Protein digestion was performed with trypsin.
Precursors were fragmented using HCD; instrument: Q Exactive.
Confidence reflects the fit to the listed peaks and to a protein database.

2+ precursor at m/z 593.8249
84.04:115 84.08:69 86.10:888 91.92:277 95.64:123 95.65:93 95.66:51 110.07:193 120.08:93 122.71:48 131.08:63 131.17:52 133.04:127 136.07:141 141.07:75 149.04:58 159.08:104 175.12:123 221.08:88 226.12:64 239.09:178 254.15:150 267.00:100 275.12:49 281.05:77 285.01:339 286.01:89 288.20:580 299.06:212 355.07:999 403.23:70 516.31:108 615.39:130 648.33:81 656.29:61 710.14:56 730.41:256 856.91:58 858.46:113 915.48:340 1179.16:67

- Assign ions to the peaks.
    175.12 y1
  288.20 y2
  403.23 y3
  516.31 y4
  615.39 y5
  730.41 y6
  858.46 y7
  915.48 y8
  159.08 b2
  141.07 b2-H2O
  254.15 b3-H2O
  131.08 a2
  84.04 imm(Q-NH3)
  86.10 imm(L/I)

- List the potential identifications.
  GTLGQDVIDIR
Match confidence: almost certain

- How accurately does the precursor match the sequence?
  The expected m/z is 593.8250, making the error -0.1 ppm.

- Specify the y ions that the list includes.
  y1, y2, y3, y4, y5, y6, y7 and y8.